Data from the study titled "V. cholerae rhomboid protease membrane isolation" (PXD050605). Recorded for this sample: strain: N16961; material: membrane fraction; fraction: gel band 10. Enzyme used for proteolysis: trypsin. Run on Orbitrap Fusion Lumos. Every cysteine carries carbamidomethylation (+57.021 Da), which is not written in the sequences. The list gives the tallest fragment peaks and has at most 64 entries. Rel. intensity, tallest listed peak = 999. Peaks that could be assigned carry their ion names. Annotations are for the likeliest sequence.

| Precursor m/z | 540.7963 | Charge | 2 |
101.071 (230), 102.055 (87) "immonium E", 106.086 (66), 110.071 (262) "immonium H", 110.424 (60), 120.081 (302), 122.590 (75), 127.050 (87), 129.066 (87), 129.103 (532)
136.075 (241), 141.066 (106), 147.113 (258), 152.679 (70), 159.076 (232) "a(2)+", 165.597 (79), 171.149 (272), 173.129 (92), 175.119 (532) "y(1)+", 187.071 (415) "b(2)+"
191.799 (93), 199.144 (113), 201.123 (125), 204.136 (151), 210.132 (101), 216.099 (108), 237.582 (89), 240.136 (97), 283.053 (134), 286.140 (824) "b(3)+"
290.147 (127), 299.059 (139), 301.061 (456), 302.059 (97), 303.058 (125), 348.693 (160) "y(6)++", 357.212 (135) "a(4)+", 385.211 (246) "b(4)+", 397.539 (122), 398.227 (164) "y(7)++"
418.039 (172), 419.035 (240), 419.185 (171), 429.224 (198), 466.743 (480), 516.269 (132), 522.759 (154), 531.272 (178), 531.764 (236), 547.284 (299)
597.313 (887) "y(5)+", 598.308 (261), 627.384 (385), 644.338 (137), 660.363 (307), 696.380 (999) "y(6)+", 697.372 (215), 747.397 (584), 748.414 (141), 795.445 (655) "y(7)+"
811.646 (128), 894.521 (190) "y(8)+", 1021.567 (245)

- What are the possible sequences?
  GEVVVGHEVR
Estimated confidence: strong

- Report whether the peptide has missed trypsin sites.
  Missed cleavages: none.